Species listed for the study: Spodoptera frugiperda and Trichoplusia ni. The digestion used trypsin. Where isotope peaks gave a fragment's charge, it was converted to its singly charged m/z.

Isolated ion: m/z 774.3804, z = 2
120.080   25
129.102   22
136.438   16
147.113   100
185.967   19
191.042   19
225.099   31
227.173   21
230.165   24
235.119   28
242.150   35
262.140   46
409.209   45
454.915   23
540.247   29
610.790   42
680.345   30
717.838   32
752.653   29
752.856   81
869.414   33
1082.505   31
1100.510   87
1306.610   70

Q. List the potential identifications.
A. IQSHNVTLDMFDK
Probability correct: 0.99

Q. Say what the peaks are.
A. F immonium = 120.080 | y1-H2O = 129.102 | y1 = 147.113 | int. SH = 225.099 | b2 = 242.150 | y2 = 262.140 | y3 = 409.209 | y4 = 540.247 | y12(2+) = 717.838 | y7 = 869.414 | y11 = 1306.610

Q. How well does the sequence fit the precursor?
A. Theoretical m/z = 774.3798, thus error = +0.8 ppm.

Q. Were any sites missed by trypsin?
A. No, none.

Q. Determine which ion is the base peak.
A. The annotation at m/z 147.113 is y1, which stands for the last residue (K), charge 1+.

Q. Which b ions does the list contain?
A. b2.